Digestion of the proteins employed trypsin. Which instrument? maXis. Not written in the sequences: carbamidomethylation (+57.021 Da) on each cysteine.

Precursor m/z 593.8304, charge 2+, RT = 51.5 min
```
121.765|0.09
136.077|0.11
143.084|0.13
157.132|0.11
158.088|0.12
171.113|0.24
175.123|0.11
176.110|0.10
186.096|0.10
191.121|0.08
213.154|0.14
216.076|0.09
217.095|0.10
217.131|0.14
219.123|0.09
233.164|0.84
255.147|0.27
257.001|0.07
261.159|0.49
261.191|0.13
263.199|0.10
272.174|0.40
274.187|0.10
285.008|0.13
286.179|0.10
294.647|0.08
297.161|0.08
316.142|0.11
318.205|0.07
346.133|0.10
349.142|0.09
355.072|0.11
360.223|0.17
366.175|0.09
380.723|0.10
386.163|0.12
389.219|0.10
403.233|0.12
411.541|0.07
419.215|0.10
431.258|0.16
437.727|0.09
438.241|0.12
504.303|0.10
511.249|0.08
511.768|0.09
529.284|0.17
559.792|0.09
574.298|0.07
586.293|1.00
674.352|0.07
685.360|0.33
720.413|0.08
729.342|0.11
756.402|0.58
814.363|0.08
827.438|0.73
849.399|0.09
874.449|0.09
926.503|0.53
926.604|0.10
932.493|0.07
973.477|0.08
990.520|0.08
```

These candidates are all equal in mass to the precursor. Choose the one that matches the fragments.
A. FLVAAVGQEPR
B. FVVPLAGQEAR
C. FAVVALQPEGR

A, sequence FLVAAVGQEPR. The counts of b and y ions that match are 9 for A, 0 for B and 1 for C.

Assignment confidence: 99%
Fragment matches: {"internal VA": 171.11, "a2+": 233.16, "y2-NH3+": 255.15, "b2+": 261.16, "y2+": 272.17, "b3+": 360.22, "b4+": 431.26, "y5+": 586.29, "y6+": 685.36, "y7+": 756.40, "y8+": 827.44, "y9+": 926.50}